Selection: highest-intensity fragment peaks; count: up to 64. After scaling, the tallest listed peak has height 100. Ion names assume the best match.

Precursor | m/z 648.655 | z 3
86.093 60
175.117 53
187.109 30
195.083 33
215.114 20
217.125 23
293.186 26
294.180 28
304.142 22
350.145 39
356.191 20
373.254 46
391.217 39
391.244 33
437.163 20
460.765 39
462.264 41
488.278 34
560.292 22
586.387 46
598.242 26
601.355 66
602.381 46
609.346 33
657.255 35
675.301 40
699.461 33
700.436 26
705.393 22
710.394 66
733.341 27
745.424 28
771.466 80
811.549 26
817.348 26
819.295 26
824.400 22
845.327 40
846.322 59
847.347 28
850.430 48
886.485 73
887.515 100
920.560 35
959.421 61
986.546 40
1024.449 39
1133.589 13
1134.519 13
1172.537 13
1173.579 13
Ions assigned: 294.180 is y2 +FK, 462.264 is y4 +AP, 609.346 is y5 +F, 710.394 is y6 +T, 460.765 is y8^2 +PI, 350.145 is b2 +YW, 560.292 is b4 +PL, 1024.449 is b8
Proposed sequence: YWPLYGEDPITFAPFK
Estimated confidence: probable, 90%
Other contenders: none close
Modifications: none; Chemical formula: C98H130N18O24; Theoretical neutral mass: 1942.9505 Da; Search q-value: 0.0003; Protein: Tyrosine-protein phosphatase non-receptor type 12 (PTPN12, Q05209); Position in protein: 146-161; Organism: Homo sapiens

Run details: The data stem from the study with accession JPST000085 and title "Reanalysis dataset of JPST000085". Taxon: Homo sapiens. Experimental condition: strain: 585A1 induced pluripotent stem cell line; material: cells. Proteolysis: trypsin. Data were collected on TripleTOF 5600.